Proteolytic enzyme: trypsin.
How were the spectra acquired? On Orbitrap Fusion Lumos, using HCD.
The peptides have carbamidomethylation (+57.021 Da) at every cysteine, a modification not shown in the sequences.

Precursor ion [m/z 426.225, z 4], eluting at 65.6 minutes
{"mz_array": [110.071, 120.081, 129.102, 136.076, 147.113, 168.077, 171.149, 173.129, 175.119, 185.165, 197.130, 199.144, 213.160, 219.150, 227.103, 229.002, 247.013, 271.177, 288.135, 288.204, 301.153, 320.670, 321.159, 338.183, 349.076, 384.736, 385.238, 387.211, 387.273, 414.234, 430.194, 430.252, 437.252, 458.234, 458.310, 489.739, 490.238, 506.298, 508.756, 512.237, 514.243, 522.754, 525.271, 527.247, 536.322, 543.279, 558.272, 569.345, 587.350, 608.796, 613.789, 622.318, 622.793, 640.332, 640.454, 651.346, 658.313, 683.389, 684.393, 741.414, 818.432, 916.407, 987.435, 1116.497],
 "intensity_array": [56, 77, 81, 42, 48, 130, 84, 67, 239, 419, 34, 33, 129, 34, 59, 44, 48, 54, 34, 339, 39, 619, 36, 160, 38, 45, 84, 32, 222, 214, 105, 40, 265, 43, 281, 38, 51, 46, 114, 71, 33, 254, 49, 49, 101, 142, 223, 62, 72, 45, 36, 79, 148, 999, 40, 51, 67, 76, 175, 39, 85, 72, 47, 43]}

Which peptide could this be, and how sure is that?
{"KGEDLSREEAEAVLR": "99%"}

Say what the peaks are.
175.12: y1 | 271.18: y2-NH3 | 288.20: y2 | 387.21: y10+++ | 387.27: y3 | 430.19: b4 | 458.23: b8++ | 458.31: y4 | 514.24: b9-NH3++ | 522.75: b9++ | 525.27: y14+++ | 543.28: b5 | 558.27: b10++ | 569.35: y5-H2O | 587.35: y5 | 613.79: b11-H2O++ | 622.79: b11++ | 658.31: b12++